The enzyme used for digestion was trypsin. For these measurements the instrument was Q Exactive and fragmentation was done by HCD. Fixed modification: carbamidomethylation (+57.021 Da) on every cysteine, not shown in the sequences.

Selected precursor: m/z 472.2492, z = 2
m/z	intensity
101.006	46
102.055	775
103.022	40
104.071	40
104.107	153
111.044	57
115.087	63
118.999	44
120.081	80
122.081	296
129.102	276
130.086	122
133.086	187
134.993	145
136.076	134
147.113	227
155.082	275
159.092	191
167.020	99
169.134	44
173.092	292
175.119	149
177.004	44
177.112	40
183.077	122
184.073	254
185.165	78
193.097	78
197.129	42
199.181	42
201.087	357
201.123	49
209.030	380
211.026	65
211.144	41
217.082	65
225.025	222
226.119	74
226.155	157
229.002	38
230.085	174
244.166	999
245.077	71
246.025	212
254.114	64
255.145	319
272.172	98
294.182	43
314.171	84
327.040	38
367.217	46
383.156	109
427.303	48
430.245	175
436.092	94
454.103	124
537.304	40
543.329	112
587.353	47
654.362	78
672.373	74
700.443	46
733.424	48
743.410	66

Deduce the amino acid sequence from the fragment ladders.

Precursor m/z = 472.2492, charge = 2+, neutral mass = 942.484 Da.

y-ion series, C-terminus onward, starting at 19.018 (water plus a proton):
y1 147.113: +128.095 = K
y2 244.166: +97.053 = P
y3 430.245: +186.079 = W
y4 543.329: +113.084 = L/I
y5 672.373: +129.044 = E
y6 743.410: +71.037 = A
Delta mass, final y ion to intact peptide (MH+): 200.08 = a gap that could be A + E

From these steps alone: (200.08 Da)AELWPK. Any L could be I.

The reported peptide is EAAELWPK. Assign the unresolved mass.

200.08: EA, 200.080 by calculation
Calculated mass 942.481 Da; observed 942.484 Da.

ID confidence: 99%
Identified fragments: 244.166 = y2; 102.055 = a1; 201.087 = b2; 173.092 = a2; 129.102 = y1-18; 147.113 = y1; 159.092 = imm(W); 430.245 = y3; 226.155 = y2-18; 183.077 = b2-18; 130.086 = y1-17; 543.329 = y4; 383.156 = b4-18; 314.171 = int(AEL); 654.362 = y5-18; 672.373 = y5; 743.410 = y6; 254.114 = b3-18